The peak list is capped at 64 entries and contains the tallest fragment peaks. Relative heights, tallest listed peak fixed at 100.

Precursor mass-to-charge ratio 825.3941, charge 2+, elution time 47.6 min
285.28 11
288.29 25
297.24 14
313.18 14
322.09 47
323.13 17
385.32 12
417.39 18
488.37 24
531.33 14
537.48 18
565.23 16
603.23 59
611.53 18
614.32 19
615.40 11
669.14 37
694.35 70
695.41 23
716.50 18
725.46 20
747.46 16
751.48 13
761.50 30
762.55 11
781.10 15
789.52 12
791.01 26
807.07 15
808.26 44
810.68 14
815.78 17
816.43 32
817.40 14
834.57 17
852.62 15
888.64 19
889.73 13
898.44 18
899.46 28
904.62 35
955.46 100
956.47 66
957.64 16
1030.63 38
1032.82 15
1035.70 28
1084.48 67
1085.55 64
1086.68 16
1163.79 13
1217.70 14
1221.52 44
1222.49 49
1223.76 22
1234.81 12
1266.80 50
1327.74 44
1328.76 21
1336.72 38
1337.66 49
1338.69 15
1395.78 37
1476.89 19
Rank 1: VTNLHEGHFYEFR as its M+1 isotope
Conf.: toss-up
Not ruled out: VTNLHEGHFYEFR(+0.98) [long shot]; VTN(+0.98)LHEGHFYEFR [long shot]
Protein's organism: Mus musculus
Annotated peaks (first sequence):
285.28 11 ?
288.29 25 ?
297.24 14 b3-H2O
313.18 14 ?
322.09 47 y2
323.13 17 ?
385.32 12 ?
417.39 18 ?
488.37 24 ?
531.33 14 ?
537.48 18 ?
565.23 16 b5
603.23 59 ?
611.53 18 y9^2
614.32 19 y4
615.40 11 ?
669.14 37 ?
694.35 70 b6
695.41 23 b6 M+1
716.50 18 ?
725.46 20 ?
747.46 16 ?
751.48 13 b7
761.50 30 y5
762.55 11 y5 M+1
781.10 15 ?
789.52 12 ?
791.01 26 ?
807.07 15 ?
808.26 44 ?
810.68 14 ?
815.78 17 p-H2O^2
816.43 32 ?
817.40 14 ?
834.57 17 ?
852.62 15 ?
888.64 19 b8
889.73 13 b8 M+1
898.44 18 y6
899.46 28 ?
904.62 35 ?
955.46 100 y7
956.47 66 y7 M+1
957.64 16 ?
1030.63 38 ?
1032.82 15 ?
1035.70 28 b9
1084.48 67 y8
1085.55 64 ?
1086.68 16 ?
1163.79 13 ?
1217.70 14 ?
1221.52 44 y9
1222.49 49 ?
1223.76 22 ?
1234.81 12 ?
1266.80 50 ?
1327.74 44 b11
1328.76 21 b11 M+1
1336.72 38 ?
1337.66 49 ?
1338.69 15 ?
1395.78 37 ?
1476.89 19 ?

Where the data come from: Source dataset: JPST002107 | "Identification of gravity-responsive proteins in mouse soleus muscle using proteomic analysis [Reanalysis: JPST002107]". The sample was taken from Mus musculus. Peptides were generated by digestion with trypsin. The instrument was LTQ Orbitrap Elite, and the fragmentation method was CID. Fragments were measured at unit resolution, so match them within 0.5 m/z.